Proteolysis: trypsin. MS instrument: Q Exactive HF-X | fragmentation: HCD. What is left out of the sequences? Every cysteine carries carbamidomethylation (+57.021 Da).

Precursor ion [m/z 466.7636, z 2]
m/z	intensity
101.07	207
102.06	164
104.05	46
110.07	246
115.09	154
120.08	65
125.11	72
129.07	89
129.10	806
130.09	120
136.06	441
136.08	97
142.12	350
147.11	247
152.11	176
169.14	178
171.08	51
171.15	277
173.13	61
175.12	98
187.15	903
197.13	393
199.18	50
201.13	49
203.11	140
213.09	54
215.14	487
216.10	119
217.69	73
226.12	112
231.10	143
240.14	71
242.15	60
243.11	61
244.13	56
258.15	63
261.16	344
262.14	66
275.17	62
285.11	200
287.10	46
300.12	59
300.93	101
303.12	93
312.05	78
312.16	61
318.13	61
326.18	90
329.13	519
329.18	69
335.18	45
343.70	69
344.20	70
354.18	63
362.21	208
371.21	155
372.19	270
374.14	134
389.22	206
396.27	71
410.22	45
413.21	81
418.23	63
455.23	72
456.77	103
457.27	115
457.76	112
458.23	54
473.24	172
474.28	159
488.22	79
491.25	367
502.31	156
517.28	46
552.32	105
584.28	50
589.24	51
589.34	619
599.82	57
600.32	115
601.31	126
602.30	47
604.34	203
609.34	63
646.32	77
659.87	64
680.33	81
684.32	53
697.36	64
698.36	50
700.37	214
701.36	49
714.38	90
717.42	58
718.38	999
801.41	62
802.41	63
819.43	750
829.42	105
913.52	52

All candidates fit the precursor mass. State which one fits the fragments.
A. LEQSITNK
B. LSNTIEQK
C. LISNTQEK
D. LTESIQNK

D fits best.

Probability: 99%
Assigned peaks: 101.07 = imm(Q); 102.06 = imm(E); 129.10 = y1-H2O; 130.09 = y1-NH3; 147.11 = y1; 187.15 = a2; 197.13 = b2-H2O; 215.14 = b2; 244.13 = y2-NH3; 261.16 = y2; 300.12 = int TES-H2O; 318.13 = int TES; 326.18 = b3-H2O; 371.21 = y3-H2O; 372.19 = y3-NH3; 389.22 = y3; 410.22 = y7(2+); 413.21 = b4-H2O; 457.76 = p-H2O(2+); 458.23 = int ESIQ; 502.31 = y4; 589.34 = y5; 700.37 = y6-H2O; 701.36 = y6-NH3; 718.38 = y6; 801.41 = y7-H2O; 802.41 = y7-NH3; 819.43 = y7